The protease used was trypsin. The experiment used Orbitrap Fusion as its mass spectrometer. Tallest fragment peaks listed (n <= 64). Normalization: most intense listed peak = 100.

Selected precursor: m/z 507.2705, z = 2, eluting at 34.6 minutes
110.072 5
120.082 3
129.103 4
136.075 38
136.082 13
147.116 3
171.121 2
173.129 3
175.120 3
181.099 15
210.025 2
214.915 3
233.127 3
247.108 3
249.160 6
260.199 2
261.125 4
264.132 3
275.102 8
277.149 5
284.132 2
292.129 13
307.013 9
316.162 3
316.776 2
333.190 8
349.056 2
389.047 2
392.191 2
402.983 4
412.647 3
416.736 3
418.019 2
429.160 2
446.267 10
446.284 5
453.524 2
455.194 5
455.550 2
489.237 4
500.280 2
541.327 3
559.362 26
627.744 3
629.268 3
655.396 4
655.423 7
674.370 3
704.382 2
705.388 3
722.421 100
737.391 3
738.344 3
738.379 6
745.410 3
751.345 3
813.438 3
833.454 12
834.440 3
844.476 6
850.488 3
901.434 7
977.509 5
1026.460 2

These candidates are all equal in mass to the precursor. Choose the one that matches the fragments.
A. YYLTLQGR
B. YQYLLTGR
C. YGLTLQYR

Candidate B: YQYLLTGR. Count the b and y ions that match: 2 for A, 8 for B and 2 for C.

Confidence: 99%
Fragment annotation:
y6 722.421
imm(Y) 136.075
y5 559.362
b2 292.129
y7-17 833.454
y4 446.267
b2-17 275.102
y3 333.190
b3 455.194
y7 850.488
a2 264.132
y1 175.120
y7-18^2 416.736
y3-17 316.162
y6-17 705.388